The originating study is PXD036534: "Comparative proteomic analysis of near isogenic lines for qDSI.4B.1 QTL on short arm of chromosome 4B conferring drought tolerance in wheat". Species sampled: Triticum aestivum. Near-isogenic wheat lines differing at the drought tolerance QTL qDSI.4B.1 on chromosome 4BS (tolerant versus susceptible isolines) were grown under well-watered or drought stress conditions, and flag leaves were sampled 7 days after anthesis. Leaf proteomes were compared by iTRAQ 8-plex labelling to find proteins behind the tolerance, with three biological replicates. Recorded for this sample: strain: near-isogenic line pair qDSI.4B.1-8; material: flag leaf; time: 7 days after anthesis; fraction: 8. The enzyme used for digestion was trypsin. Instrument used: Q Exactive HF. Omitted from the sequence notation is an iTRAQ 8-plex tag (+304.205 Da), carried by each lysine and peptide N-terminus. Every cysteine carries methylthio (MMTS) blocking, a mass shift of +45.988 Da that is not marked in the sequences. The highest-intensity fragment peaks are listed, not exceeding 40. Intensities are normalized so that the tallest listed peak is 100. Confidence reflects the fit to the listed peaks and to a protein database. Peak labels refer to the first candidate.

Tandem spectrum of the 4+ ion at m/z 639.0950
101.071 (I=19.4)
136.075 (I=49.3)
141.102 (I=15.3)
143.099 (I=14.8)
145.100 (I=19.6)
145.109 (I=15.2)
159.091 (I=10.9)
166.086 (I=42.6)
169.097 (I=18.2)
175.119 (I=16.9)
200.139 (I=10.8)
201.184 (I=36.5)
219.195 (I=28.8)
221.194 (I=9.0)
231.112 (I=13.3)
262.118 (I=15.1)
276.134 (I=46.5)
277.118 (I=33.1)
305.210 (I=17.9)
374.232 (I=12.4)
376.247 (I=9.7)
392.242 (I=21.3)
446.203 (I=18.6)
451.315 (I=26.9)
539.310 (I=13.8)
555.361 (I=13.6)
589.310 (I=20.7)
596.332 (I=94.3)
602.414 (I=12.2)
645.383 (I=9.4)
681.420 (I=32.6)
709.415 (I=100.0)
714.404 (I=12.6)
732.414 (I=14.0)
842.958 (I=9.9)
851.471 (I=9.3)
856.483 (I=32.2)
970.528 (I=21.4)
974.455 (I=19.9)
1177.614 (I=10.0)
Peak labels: 166.086 y(1) +F | 392.242 b(1) +S | 539.310 b(2) +F | 596.332 b(3) +G | 709.415 b(4) +L | 856.483 b(5) +F | 970.528 b(6) +N | 851.471 b(10)++ | 276.134 y(2)-H2O | 277.118 y(2)-NH3 | 842.958 b(10)-NH3++ | 681.420 a(4) | 141.102 int(PA-CO) | 169.097 int(PA) | 262.118 int(FN) | 446.203 int(PAYN) | 645.383 int(PDK) | 732.414 int(PDKS) | 101.071 imm. Q | 136.075 imm. Y | 305.210 whole tag
Proposed sequence: SFGLFNPDKSPAYNIQF 99%
Precursor mass error: -0.6 ppm; Intensity explained: 67%; Cleavages seen: 8 of 16